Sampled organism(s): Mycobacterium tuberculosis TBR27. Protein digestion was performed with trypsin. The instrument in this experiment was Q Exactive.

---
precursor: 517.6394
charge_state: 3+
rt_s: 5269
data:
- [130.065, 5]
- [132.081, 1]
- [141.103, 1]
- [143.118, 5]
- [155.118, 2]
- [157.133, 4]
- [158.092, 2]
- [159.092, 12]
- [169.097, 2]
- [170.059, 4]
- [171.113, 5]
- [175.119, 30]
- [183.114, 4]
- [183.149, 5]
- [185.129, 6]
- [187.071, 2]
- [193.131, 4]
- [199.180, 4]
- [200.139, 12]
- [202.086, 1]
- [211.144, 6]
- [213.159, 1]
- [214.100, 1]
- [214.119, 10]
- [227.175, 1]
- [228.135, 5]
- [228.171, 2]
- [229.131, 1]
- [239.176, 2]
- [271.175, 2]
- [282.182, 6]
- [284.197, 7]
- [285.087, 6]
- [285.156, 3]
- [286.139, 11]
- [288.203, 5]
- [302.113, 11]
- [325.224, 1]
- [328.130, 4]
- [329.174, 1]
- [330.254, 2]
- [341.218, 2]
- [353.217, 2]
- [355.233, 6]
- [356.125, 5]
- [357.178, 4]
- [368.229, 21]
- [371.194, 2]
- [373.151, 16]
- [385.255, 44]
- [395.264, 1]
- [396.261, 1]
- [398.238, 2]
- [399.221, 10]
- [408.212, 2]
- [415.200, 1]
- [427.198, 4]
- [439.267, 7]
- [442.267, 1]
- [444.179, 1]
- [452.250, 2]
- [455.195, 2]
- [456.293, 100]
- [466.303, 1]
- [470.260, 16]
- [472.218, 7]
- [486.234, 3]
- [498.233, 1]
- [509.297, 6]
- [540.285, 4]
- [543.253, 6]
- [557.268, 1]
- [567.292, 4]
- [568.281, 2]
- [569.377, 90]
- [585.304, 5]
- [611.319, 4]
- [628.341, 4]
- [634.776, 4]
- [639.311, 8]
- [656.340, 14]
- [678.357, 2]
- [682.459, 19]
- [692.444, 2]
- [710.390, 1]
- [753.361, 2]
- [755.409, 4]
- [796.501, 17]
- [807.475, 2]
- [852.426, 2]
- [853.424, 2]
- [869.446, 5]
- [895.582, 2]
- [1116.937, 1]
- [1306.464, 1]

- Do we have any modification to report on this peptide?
  No, there is none to report.

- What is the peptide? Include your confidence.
  WDAVLAVNLLAPLR
Probability: 0.99

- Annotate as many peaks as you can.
  456.293,y4
569.377,y5
385.255,y3
175.119,y1
368.229,y3-NH3
682.459,y6
796.501,y7
373.151,b3
656.340,b6
200.139,internal NL-CO
159.092,immonium W
286.139,internal DAV
302.113,b2
214.119,internal VN
399.221,internal DAVL
472.218,b4
439.267,y4-NH3
284.197,internal AVL
282.182,internal LAP
185.129,internal LA
211.144,internal PL
355.233,internal AVLA
183.149,internal PL-CO
143.118,internal AV-CO
869.446,b8
585.304,b5
171.113,internal AV
288.203,y2
228.135,internal NL
193.131,y3(2+)
157.133,internal LA-CO
755.409,b7
199.180,internal LL-CO
628.341,a6
567.292,b5-H2O
285.156,internal AVN
169.097,internal AP
271.175,y2-NH3
341.218,internal NLL
398.238,internal LAVN
187.071,internal DA
158.092,y1-NH3
852.426,b8-NH3
213.159,internal VL
141.103,internal AP-CO
395.264,internal LLAP
227.175,internal LL

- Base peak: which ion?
  The identity of the m/z 456.293 peak is y4: the last 4 residues (APLR), charge 1+.